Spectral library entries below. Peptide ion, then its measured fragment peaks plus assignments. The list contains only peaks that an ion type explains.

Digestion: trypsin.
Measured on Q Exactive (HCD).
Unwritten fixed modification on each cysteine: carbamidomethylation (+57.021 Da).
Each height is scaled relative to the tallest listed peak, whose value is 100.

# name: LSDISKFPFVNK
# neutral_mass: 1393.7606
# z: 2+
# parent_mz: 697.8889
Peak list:
120.08 (22) (Imm-F), 129.10 (100) (y(1)-H2O), 130.09 (23) (y(1)-NH3), 147.11 (41) (y(1)), 173.13 (29) (a(2))
183.11 (14) (b(2)-H2O), 201.12 (87) (b(2)), 216.13 (27) (SK internal), 229.12 (46) (DI internal), 244.13 (20) (y(2)-NH3)
245.13 (18) (FP internal), 261.16 (68) (y(2)), 298.14 (39) (b(3)-H2O), 316.15 (79) (b(3)), 344.20 (12) (PFV internal)
360.22 (16) (y(3)), 403.18 (8) (SDIS internal), 604.35 (55) (y(5)), 641.35 (13) (y(11)^2), 751.41 (30) (y(6))
773.42 (9) (b(7)-H2O), 791.43 (15) (b(7)), 879.51 (12) (y(7)), 966.54 (37) (y(8)), 1194.65 (8) (y(10))
$$$$
Assignment confidence: 99%

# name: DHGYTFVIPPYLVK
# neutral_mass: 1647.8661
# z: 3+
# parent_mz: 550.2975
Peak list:
120.08 (30) (Imm-F), 129.10 (12) (y(1)-H2O), 130.09 (7) (y(1)-NH3), 136.08 (15) (Imm-Y), 147.11 (10) (y(1))
233.13 (7) (PY-CO internal), 253.09 (23) (b(2)), 261.12 (16) (PY internal), 310.11 (17) (b(3)), 358.18 (15) (PPY internal)
358.72 (30) (y(6)^2), 374.21 (17) (PYL internal), 471.26 (32) (IPPY internal), 473.18 (13) (b(4)), 556.21 (20) (b(5)-H2O)
570.33 (19) (PPYLV internal), 574.22 (16) (b(5)), 619.38 (28) (y(5)), 693.30 (8) (a(6)), 703.28 (30) (b(6)-H2O)
716.43 (100) (y(6)), 721.29 (44) (b(6)), 792.36 (10) (a(7)), 802.35 (7) (b(7)-H2O), 820.36 (36) (b(7))
829.52 (8) (y(7))
$$$$
Assignment confidence: 99%